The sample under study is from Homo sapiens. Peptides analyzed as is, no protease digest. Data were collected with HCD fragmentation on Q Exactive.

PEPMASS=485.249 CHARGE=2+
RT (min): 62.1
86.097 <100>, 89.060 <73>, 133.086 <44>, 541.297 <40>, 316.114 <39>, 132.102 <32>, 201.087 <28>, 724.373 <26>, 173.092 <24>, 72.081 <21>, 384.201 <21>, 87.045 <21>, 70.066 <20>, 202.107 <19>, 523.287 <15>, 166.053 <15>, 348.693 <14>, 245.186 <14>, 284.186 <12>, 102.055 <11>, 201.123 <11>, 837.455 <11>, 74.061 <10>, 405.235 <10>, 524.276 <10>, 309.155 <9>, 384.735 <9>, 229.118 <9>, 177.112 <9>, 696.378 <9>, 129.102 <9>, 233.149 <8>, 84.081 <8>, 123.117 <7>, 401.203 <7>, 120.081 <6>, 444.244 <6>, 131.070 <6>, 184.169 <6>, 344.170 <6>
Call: AEDLPPNTL (very high)
Mods: none
Molecular formula: C42H68N10O16
Matched intensity: 49%
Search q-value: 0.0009
Source protein: Protein strawberry notch homolog 1 (SBNO1, A3KN83)
Protein's organism: Homo sapiens
Observed mass: 968.483 Da
Stretches of unproven order: A1-E2, P6-N7
Assigned peaks: 70.066 imm. P | 74.061 imm. T | 86.097 imm. L/I | 102.055 imm. E | 132.102 y1 | 173.092 a2 | 201.087 b2 | 201.123 int. DL-CO | 229.118 int. DL | 233.149 y2 | 309.155 int. PPN | 316.114 b3 | 444.244 y4 | 523.287 y5-H2O | 524.276 y5-NH3 | 541.297 y5